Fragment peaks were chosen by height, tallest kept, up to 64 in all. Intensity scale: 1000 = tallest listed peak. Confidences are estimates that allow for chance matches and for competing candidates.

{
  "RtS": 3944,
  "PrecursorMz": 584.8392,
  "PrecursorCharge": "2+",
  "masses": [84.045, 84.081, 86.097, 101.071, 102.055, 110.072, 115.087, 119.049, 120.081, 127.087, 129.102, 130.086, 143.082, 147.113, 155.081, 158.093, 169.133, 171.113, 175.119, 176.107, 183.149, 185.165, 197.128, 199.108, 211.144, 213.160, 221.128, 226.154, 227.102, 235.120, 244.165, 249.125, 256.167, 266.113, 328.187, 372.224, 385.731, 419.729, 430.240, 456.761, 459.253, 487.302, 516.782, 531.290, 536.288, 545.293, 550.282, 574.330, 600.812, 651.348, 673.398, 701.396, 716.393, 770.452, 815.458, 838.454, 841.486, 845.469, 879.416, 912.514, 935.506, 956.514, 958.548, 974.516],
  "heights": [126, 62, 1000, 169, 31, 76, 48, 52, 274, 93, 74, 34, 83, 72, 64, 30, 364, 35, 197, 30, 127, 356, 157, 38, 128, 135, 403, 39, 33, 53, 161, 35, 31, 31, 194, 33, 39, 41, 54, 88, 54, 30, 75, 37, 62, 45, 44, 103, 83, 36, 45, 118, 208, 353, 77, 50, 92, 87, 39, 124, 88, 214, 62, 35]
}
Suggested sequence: LVDAPVSGGVVR (0.99)
Modified residues: none; Monoisotopic mass: 1167.6612 Da; Mass error: +2.3 ppm; Intensity explained: 38%; Backbone bonds with an ion: 7 of 11; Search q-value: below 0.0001; Residues the ladder does not order: L1-V2, G8-V11
Peak identities: 86.097 = immonium L/I | 158.093 = y1-17 | 175.119 = y1 | 185.165 = a2 | 213.160 = b2 | 328.187 = b3 | 385.731 = y8^2+ | 487.302 = y5 | 574.330 = y6 | 673.398 = y7 | 770.452 = y8 | 841.486 = y9 | 956.514 = y10
Looks chimeric with: AALPVGTVSGAPK/2 at m/z 584.34, with 143.082 = b2 | 147.113 = y1 | 244.165 = y2 | 256.167 = b3 | 372.224 = y4 | 459.253 = y5 | 716.393 = y8 | 815.458 = y9 | 912.514 = y10

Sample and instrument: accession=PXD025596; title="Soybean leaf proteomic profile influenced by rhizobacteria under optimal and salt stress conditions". Sample from Glycine max. Sample details: material: leaf; setting: growth chamber, vermiculite; time: 28 days after planting. Digestion enzyme: trypsin. Measurements were performed with Q Exactive HF as the instrument.